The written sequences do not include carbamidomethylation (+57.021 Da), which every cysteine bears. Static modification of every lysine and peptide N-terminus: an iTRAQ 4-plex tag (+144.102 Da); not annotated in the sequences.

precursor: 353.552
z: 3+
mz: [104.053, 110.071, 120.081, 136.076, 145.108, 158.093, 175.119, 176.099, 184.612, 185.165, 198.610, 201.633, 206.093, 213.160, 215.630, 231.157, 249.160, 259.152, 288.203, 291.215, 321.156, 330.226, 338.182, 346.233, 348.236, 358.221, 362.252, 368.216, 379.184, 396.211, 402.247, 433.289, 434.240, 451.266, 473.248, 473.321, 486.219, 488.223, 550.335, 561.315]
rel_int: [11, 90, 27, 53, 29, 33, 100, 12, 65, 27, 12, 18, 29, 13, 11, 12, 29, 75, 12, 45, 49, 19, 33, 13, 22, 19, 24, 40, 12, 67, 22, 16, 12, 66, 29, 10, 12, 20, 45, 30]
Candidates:
1) RELVELR [probable]
Mods: only the fixed ones; Elemental formula: C43[13C]3H83N14[15N]O13; Calculated mass: 1057.6366 Da; Matched intensity: 15%; Protein: TFG protein (Tfg, Q9Z1A1); Neutral mass: 1057.634 Da; Stretches of unproven order: R1-E2, L3-E5
Ions assigned:
145.108 intact tag
158.093 y1-NH3
175.119 y1
215.630 b2²⁺
288.203 y2

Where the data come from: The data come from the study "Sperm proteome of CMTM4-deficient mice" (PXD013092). This sample is of Mus musculus origin. Conditions of this sample: material: sperm; itraq mix: Cmtm4 knockout and wild type. Enzyme used for proteolysis: trypsin. Which instrument? Q Exactive.